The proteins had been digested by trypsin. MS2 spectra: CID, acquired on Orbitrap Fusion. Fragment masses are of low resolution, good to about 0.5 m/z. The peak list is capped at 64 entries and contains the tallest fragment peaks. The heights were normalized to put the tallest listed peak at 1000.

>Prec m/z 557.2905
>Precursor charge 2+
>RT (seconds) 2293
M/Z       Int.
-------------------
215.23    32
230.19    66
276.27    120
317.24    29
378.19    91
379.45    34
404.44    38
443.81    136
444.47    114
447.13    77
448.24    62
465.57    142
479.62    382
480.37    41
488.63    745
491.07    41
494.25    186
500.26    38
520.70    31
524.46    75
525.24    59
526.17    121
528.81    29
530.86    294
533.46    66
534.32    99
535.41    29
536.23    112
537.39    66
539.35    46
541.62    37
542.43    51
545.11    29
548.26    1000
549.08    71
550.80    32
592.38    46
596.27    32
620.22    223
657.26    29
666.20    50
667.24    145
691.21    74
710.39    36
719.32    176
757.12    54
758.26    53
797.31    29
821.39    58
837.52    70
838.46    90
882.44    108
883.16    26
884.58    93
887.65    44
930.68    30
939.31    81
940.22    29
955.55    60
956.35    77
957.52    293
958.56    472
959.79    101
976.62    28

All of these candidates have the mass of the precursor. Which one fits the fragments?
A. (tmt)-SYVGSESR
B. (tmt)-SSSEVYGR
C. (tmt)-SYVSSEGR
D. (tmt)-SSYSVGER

Answer: B

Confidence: 99%
Peak annotations: 317.24 = b1+, 378.19 = y3-NH3+, 494.25 = y4+, 548.26 = precursor-H2O++, 620.22 = b4+, 710.39 = y6+, 719.32 = b5+, 797.31 = y7+, 882.44 = b6+, 939.31 = b7+, 940.22 = b7+ M+1